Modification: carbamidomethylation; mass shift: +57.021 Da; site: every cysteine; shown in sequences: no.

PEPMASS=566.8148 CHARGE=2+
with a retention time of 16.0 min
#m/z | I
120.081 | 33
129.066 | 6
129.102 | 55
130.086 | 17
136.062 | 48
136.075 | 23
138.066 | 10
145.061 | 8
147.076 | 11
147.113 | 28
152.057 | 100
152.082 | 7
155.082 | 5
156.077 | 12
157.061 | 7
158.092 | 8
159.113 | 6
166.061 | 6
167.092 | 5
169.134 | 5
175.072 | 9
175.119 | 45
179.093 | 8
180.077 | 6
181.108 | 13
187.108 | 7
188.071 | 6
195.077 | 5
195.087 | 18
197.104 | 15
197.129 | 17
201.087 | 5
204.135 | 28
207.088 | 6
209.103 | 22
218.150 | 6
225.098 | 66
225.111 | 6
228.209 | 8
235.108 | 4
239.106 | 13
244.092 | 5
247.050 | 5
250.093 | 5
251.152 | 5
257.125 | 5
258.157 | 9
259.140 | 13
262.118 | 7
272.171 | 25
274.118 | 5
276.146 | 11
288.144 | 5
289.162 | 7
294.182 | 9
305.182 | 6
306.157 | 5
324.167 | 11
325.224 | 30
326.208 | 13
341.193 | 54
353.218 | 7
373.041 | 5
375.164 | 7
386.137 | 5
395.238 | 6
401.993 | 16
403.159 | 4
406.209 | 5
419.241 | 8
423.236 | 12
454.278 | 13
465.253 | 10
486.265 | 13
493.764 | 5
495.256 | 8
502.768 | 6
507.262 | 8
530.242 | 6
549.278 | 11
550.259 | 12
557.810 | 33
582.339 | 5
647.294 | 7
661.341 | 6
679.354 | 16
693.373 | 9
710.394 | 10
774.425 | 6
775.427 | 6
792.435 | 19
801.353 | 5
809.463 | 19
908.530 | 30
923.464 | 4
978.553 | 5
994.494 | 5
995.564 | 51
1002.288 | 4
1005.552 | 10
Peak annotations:
147.113 y1 +K
204.135 y2 +G
341.193 y3 +H
454.278 y4 +L
582.339 y5 +Q
710.394 y6 +Q
809.463 y7 +V
908.530 y8 +V
995.564 y9 +S
225.098 b2 +HS
324.167 b3 +V
423.236 b4 +V
679.354 b6 +QQ
792.435 b7 +L
465.253 b8 2+ +H
493.764 b9 2+ +G
129.102 y1-H2O
130.086 y1-NH3
187.108 y2-NH3
693.373 y6-NH3
207.088 b2-H2O
306.157 b3-H2O
661.341 b6-H2O
774.425 b7-H2O
197.104 a2
395.238 a4
557.810 precursor-H2O 2+
775.427 b7-H2O isotope
Likeliest peptide: HSVVQQLHGK (very strong)
Modified residues: none; Formula: C49H81N17O14; Mass error: +0.1 ppm; Share of listed intensity explained: 40%; Source protein: Ribosomal protein S6 kinase alpha-1 (RPS6KA1, Q15418); Location: 401-410; Measured neutral mass: 1131.615 Da

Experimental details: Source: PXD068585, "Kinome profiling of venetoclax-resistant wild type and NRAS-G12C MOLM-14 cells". Source species: Homo sapiens. Conditions of this sample: strain: MOLM-14; material: cells; genotype: NRAS G12C; extract: multiplexed kinase inhibitor bead enrichment. The peptides come from proteins digested with trypsin. Which instrument and fragmentation? Q Exactive HF and HCD.